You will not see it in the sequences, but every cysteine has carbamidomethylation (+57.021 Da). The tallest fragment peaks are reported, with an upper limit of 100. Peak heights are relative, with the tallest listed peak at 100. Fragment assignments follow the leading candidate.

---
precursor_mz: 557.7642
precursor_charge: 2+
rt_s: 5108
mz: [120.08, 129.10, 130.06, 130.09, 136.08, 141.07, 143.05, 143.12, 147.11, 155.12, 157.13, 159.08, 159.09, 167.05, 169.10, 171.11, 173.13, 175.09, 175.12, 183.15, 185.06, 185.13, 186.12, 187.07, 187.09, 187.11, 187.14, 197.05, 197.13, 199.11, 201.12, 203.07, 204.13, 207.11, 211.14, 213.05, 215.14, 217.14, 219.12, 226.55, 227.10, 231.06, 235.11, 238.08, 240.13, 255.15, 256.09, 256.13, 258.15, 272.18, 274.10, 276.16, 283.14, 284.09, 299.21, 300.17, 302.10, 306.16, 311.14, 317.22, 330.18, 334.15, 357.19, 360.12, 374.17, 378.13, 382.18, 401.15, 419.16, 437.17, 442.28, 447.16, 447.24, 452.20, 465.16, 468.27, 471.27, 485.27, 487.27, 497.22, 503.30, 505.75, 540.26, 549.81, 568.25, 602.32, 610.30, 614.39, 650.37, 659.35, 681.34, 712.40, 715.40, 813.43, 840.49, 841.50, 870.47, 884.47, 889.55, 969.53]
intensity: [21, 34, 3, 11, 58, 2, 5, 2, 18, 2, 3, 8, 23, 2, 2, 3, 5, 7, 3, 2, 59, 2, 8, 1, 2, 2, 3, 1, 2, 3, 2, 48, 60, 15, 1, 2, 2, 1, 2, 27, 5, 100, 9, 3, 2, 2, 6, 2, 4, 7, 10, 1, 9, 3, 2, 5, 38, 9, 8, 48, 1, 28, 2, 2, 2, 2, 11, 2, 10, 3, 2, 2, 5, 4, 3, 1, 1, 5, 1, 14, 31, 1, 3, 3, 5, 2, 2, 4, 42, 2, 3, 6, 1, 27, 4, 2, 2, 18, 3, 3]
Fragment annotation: 120.08 is Imm-F; 129.10 is y(1)-H2O; 130.09 is y(1)-NH3; 136.08 is Imm-Y; 143.12 is internal LG-CO; 147.11 is y(1); 159.08 is internal DA-CO; 159.09 is Imm-W; 171.11 is internal LG; 186.12 is y(2)-H2O; 187.07 is internal DA; 187.11 is y(2)-NH3; 203.07 is a(2); 204.13 is y(2); 207.11 is internal AY-CO; 213.05 is b(2)-H2O; 231.06 is b(2); 235.11 is internal AY; 272.18 is internal WL-CO; 274.10 is a(3); 283.14 is internal YF-CO; 284.09 is b(3)-H2O; 299.21 is y(3)-H2O; 300.17 is internal WL; 302.10 is b(3); 306.16 is internal FW-CO; 311.14 is internal YF; 317.22 is y(3); 334.15 is internal FW; 357.19 is internal WLG; 382.18 is internal AYF; 437.17 is a(4); 447.24 is internal FWL; 465.16 is b(4); 497.22 is internal YFW; 503.30 is y(4); 568.25 is internal AYFW; 610.30 is internal YFWL; 650.37 is y(5); 813.43 is y(6); 884.47 is y(7)
Best hit: DDAYFWLGK (0.99)
Modified residues: none; Error: +0.7 ppm; Explained intensity: 76%; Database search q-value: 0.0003; Source protein: DUF4382 domain-containing protein (Ferpe_0803, H9UBM6); Protein positions: 251-259; Organism: Fervidobacterium pennivorans; Observed mass: 1113.514 Da; Order not shown by the fragments: none

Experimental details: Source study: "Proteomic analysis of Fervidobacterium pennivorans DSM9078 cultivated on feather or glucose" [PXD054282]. The biological source of the sample is Fervidobacterium pennivorans DSM 9078. Digestion protease: trypsin. Spectra from Orbitrap Exploris 480.